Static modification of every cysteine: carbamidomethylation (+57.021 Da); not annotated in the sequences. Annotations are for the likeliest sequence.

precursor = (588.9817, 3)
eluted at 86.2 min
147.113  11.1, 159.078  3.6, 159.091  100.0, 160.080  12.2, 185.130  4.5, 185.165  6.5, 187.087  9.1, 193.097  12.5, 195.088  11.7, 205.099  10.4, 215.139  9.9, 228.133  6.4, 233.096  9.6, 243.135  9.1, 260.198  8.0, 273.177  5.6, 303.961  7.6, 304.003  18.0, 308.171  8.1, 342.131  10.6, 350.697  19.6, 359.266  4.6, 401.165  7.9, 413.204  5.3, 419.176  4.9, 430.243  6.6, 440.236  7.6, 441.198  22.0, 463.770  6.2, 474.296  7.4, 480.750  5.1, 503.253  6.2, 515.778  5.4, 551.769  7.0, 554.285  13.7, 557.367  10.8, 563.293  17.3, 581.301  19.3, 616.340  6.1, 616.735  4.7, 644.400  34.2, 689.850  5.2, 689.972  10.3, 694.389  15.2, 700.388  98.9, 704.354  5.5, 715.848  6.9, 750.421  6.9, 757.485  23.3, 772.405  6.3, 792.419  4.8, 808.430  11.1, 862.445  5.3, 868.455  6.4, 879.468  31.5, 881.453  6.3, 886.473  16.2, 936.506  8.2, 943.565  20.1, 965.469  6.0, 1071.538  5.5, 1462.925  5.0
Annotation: 147.113 is y1 | 260.198 is y2 | 359.266 is y3 | 474.296 is y4 | 700.388 is y6 | 350.697 is y6++ | 886.473 is y7 | 1071.538 is y9 | 195.088 is b2 | 308.171 is b3 | 581.301 is b6 | 694.389 is b7 | 808.430 is b8 | 879.468 is b9 | 440.236 is b9++ | 868.455 is y7-H2O | 563.293 is b6-H2O | 862.445 is b9-NH3 | 228.133 is LN internal | 342.131 is PED internal | 441.198 is PEDV internal | 554.285 is PEDVI internal | 159.091 is imm(W)
Interpretation: GHISSVLNAWPEDVIK (very strong)
Mods: none; Formula: C80H125N21O24; Theoretical neutral mass: 1763.9206 Da; Explained intensity: 57%; Bond coverage: 11 of 15; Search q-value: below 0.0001; Species: Bos taurus
Probably co-isolated: MTWISPVTLK, charge 2, m/z 588.33; its peaks: 233.096 is b2 | 419.176 is b3 | 557.367 is y5 | 644.400 is y6 | 757.485 is y7 | 943.565 is y8

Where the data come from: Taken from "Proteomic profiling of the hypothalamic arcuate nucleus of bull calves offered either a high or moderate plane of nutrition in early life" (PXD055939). The origin of the sample is Bos taurus. Recorded for this sample: material: hypothalamic arcuate nucleus. Digest: trypsin. The spectra come from Q Exactive HF, and fragmentation was by HCD.